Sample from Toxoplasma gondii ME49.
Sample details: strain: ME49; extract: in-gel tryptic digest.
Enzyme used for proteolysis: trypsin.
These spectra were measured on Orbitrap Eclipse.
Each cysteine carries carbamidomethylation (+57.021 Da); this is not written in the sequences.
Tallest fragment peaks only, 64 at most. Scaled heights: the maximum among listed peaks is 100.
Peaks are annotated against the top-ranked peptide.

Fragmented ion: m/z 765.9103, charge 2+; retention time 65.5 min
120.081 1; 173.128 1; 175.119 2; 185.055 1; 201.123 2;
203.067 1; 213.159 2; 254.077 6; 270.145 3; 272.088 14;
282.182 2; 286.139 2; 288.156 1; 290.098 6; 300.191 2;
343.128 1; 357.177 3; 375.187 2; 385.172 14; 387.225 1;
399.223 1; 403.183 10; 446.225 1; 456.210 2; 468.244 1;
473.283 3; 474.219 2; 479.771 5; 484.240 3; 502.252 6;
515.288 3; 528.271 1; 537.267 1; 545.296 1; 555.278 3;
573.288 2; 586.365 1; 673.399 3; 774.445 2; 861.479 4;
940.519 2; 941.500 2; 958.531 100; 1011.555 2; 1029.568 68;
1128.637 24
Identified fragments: 175.12 y1 +R, 473.28 y5, 586.37 y6 +I, 673.40 y7 +S, 774.45 y8 +T, 861.48 y9 +S, 958.53 y10 +P, 479.77 y10(2+), 1029.57 y11 +A, 515.29 y11(2+), 1128.64 y12 +V, 203.07 b2 +DS, 290.10 b3 +S, 403.18 b4 +L, 502.25 b5 +V, 573.29 b6 +A, 940.52 y10-18, 941.50 y10-17, 1011.56 y11-18, 185.06 b2-18, 272.09 b3-18, 385.17 b4-18, 484.24 b5-18, 555.28 b6-18, 375.19 a4, 545.30 a6, 173.13 internal SL-28, 201.12 internal SL, 213.16 internal LV, 270.15 internal SSL-18, 282.18 internal SLV-18, 286.14 internal PST, 288.16 internal SSL, 300.19 internal SLV, 357.18 internal APST, 387.23 internal SSLV
Possible peptides:
1) DSSLVAPSTSIGAAVR: firm, 99%
Modifications: none; Theoretical neutral mass: 1529.8049 Da; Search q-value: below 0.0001; Protein: Omega secalin, putative (TGME49_231960, S8EZU9); Location: 1600-1615; Organism: Toxoplasma gondii; Observed mass: 1529.806 Da